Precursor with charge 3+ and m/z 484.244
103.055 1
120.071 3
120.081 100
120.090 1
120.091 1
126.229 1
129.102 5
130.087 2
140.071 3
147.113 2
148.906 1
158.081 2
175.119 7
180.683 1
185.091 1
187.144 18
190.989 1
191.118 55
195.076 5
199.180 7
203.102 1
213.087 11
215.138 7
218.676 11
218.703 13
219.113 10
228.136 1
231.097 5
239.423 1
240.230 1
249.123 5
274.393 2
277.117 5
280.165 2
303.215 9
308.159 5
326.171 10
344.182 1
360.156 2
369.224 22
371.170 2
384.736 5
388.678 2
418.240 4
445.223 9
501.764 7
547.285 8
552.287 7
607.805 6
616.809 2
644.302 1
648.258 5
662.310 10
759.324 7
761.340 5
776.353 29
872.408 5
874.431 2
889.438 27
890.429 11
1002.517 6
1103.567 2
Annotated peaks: 147.113 = y1 +K; 303.215 = y2 +R; 418.240 = y3 +D; 547.285 = y4 +E; 662.310 = y5 +D; 776.353 = y6 +N; 388.678 = y6++; 889.438 = y7 +L; 445.223 = y7++; 1002.517 = y8 +L; 501.764 = y8++; 1103.567 = y9 +T; 552.287 = y9++; 616.809 = y10++ +E; 219.113 = b2 +AF; 129.102 = y1-H2O; 130.087 = y1-NH3; 644.302 = y5-H2O; 759.324 = y6-NH3; 872.408 = y7-NH3; 607.805 = y10-H2O++; 191.118 = a2; 187.144 = TL-CO internal; 203.102 = ET-CO internal; 213.087 = ET-H2O internal; 215.138 = TL internal; 228.136 = LN internal; 231.097 = ET internal; 249.123 = FE-CO internal; 277.117 = FE internal; 326.171 = ETL-H2O internal; 344.182 = ETL internal; 120.081 = Imm-F
Peptide call: AFETLLNDEDRK [0.99]
Modified residues: none
Theoretical neutral mass: 1449.7100 Da

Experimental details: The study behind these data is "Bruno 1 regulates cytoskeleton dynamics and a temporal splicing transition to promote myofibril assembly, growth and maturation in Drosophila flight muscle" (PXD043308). Sample source (organism): Drosophila melanogaster. Sample details: material: flight muscle. The peptides come from proteins digested with trypsin. Which instrument and fragmentation? Q Exactive HF and HCD.